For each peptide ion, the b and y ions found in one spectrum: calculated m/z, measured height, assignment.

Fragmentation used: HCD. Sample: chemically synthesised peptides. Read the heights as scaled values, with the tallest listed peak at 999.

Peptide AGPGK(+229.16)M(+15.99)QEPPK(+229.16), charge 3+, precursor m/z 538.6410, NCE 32
285.69 450 y3(2+)
376.28 270 y1
394.22 90 b6(2+)
458.25 60 b7(2+)
473.33 290 y2
522.77 360 b8(2+)
570.38 999 y3
640.40 170 b5
699.42 90 y4
787.43 40 b6
827.48 50 y5
1044.53 120 b8

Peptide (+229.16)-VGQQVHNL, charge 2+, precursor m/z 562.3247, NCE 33
246.14 150 y2
329.24 80 b1
383.20 490 y3
386.26 40 b2
439.76 959 b6(2+)
482.27 40 y4
496.78 729 b7(2+)
514.32 180 b3
642.38 729 b4
741.45 999 b5
795.41 20 y7
878.50 90 b6

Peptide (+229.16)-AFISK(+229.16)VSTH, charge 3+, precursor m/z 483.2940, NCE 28
156.08 929 y1
257.12 100 y2
301.21 30 b1
344.16 40 y3
443.22 20 y4
448.28 40 b2
503.33 230 b5(2+)
552.86 290 b6(2+)
561.36 40 b3
596.38 509 b7(2+)
646.90 999 b8(2+)
648.39 20 b4
887.51 20 y6